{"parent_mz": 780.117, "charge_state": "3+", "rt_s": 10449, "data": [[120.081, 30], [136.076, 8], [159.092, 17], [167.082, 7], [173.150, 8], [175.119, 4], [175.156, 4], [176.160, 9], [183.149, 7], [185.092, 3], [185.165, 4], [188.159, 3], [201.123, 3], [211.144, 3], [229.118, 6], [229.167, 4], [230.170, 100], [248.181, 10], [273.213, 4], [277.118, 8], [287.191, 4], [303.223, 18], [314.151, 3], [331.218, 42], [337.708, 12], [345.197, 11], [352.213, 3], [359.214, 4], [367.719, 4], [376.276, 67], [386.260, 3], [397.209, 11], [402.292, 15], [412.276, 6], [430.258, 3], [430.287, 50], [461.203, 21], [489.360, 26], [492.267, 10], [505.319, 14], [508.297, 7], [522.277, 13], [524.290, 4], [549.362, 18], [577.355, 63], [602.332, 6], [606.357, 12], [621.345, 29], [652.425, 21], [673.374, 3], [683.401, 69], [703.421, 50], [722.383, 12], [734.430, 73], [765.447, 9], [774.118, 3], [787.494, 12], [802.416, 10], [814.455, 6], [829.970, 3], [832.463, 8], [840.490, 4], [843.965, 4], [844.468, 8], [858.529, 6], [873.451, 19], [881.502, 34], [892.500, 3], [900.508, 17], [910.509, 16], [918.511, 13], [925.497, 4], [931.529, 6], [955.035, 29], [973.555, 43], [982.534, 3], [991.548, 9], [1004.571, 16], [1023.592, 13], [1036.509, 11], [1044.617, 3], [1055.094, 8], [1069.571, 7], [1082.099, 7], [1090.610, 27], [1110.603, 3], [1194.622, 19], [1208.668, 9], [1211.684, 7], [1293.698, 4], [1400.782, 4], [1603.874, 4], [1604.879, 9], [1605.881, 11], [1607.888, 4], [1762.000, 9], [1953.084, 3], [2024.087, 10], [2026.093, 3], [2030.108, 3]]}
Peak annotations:
376.276	y1
489.360	y2
652.425	y3
910.509	y5
1023.592	y6
683.401	y9++
1762.000	y13
881.502	y13++
955.035	y14++
1004.571	y15++
331.218	b1
430.287	b2
577.355	b3
787.494	b5
858.529	b6
973.555	b7
843.965	b13++
925.497	b14++
892.500	y5-H2O
412.276	b2-H2O
303.223	a1
402.292	a2
549.362	a3
774.118	prec-H2O+++
183.149	PL-CO internal
211.144	PL internal
397.209	PLAD internal
120.081	imm F
136.076	imm Y
230.170	tag ion
Best match: [TMT6plex]-TVFPLADVSRIEEYLK[TMT6plex] 0.99
Formula: C103[13C]8H178N22[15N]2O30
Calculated monoisotopic mass: 2337.3350 Da
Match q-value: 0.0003
Source protein: Cell surface hyaluronidase CEMIP2 (CEMIP2, Q9UHN6)
Protein positions: 1263-1278
Species: Homo sapiens

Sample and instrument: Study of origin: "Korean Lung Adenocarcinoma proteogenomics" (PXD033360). organism=Homo sapiens. The sample: material: lung tissue; clinical group: never-smoker lung adenocarcinoma without EGFR or ALK alteration; extract: tryptic peptides, high-pH reversed-phase fraction, global proteome; fraction: 15. Proteolysis was carried out with trypsin. Fragment spectra were generated by HCD and measured on Q Exactive.